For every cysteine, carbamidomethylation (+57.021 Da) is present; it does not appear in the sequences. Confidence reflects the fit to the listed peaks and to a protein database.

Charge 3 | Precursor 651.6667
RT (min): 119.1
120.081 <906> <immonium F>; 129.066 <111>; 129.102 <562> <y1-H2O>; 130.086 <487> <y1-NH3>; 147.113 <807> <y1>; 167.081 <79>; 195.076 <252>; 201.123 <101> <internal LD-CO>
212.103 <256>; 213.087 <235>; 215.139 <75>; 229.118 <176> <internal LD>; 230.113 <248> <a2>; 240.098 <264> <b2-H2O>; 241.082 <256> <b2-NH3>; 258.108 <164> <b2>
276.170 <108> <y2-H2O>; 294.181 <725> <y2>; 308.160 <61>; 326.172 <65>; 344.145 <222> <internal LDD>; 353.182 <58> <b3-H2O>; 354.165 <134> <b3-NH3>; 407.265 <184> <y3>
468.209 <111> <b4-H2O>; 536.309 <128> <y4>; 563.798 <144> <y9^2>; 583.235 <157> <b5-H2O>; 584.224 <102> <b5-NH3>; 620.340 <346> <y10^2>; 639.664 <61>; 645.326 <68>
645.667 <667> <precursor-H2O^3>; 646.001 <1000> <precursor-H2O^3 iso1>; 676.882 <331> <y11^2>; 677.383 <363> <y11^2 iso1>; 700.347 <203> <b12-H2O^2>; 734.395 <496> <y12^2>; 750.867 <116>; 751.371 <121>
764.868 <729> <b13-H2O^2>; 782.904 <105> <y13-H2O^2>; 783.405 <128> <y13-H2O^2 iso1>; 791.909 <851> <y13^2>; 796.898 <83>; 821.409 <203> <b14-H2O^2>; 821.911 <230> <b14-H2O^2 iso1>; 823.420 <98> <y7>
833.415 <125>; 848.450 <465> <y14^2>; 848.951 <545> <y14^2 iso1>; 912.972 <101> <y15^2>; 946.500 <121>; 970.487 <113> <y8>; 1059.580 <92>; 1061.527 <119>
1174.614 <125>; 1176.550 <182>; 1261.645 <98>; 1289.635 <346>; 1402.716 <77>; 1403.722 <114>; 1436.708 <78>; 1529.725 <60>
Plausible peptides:
* QELDDILRFGTEELFK - 0.90
Formula: C88H137N21O29
Calculated mass: 1951.9891 Da
Precursor error: -5.5 ppm
Share of listed intensity explained: 81%
Neutral mass: 1951.978 Da

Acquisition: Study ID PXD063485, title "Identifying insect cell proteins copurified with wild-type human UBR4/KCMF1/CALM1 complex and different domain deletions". The sample was obtained from Trichoplusia ni. Recorded for this sample: strain: High Five cells; material: purified recombinant human UBR4/KCMF1/CALM1 complex with copurified insect proteins; extract: HisTrap affinity and size-exclusion purification. Proteolytic enzyme: trypsin. Precursors were fragmented using HCD; instrument: Orbitrap Exploris 480.